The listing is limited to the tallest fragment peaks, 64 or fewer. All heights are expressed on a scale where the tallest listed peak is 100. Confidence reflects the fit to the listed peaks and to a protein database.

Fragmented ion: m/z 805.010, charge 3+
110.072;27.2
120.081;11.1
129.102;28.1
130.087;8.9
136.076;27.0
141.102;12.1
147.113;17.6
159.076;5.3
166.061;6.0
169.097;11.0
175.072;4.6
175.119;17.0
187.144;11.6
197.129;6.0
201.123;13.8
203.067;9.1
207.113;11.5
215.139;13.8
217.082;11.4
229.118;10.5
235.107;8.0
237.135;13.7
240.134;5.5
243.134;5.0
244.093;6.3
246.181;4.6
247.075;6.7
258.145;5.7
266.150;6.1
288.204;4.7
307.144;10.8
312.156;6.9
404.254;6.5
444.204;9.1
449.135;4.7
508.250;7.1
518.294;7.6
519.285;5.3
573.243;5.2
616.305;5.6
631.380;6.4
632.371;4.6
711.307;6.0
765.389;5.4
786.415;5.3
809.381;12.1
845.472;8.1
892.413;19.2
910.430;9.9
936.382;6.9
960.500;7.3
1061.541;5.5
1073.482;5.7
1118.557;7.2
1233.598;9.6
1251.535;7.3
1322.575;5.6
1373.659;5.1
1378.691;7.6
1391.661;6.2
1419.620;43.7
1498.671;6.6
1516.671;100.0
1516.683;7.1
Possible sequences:
* SDMDTLYAPPASEVSFEEHC[Carbamidomethyl]K - 0.90
Mods: carbamidomethylation on C20
Theoretical neutral mass: 2412.0250 Da
Matched intensity: 65%
Bond coverage: 11 of 20
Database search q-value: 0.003
Residues the ladder does not order: S1-D2, M3-D4, T5-A8, S12-V14, S15-E17
Peak annotations:
| m/z | ion |
|---|---|
| 1516.671 | y13 |
| 1419.620 | y12 |
| 129.102 | y1-H2O |
| 110.072 | imm H |
| 136.076 | imm Y |
| 147.113 | y1 |
| 201.123 | EV-CO internal |
| 215.139 | TL internal |
| 141.102 | AP-CO internal |
| 187.144 | TL-CO internal |
| 207.113 | YA-CO internal |
| 217.082 | DT internal |
| 120.081 | imm F |
| 169.097 | AP internal |
| 307.144 | y2 |
| 229.118 | EV internal |
| 444.204 | y3 |
| 203.067 | b2 |
| 130.087 | y1-NH3 |
| 235.107 | YA internal |
| 1251.535 | y10 |
| 936.382 | y7 |
| 247.075 | DM internal |
| 1498.671 | y13-H2O |
| 266.150 | APP internal |
| 197.129 | TL-H2O internal |
| 1322.575 | y11 |
| 159.076 | AS internal |
| 573.243 | y4 |
| 449.135 | b4 |
| 175.072 | a2 |

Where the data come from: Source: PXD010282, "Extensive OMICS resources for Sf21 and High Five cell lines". Species listed for the study: Spodoptera frugiperda and Trichoplusia ni. Conditions of this sample: strain: Sf21; material: cells; extract: tryptic peptides, high pH reversed-phase prefractionated; method: MaxQuant Andromeda peak list, HCD FTMS. Digested with trypsin. Fragments with a clear isotope pattern were recalculated as singly charged ions.